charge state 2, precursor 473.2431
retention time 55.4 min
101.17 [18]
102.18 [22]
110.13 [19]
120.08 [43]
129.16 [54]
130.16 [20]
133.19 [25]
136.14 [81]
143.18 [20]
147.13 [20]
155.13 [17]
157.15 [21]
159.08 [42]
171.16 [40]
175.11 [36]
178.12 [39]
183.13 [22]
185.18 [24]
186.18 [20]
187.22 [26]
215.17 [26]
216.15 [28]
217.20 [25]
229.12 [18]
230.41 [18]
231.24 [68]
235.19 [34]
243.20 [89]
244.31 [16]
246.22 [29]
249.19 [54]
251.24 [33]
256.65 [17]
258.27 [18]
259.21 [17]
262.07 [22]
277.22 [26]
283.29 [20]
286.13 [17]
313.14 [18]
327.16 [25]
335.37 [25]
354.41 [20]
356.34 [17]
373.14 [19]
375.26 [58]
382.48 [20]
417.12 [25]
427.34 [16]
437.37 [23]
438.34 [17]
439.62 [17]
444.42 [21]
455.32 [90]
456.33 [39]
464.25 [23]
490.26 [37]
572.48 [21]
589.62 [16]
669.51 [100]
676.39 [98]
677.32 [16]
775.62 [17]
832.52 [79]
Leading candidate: LGVWDEAR
Probability: 99%
Formula: C42H64N12O13; Mass error: +0.1 ppm; Cleavages seen: 7 of 7; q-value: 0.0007; From protein: Ribonuclease II family protein (DR_0020, Q9RYD0); Location: 47-54; Measured neutral mass: 944.472 Da; Residues the ladder does not order: none
What each peak is: [(175.11, "y1"), (246.22, "y2"), (375.26, "y3"), (490.26, "y4"), (676.39, "y5"), (832.52, "y7"), (171.16, "b2"), (157.15, "y1-H2O"), (143.18, "a2"), (464.25, "prec-H2O 2+"), (159.08, "W immonium"), (677.32, "y5 isotope")]

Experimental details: Proteolytic enzyme: trypsin. These are HCD spectra. Low-resolution MS/MS; allow 0.5 m/z on fragment masses.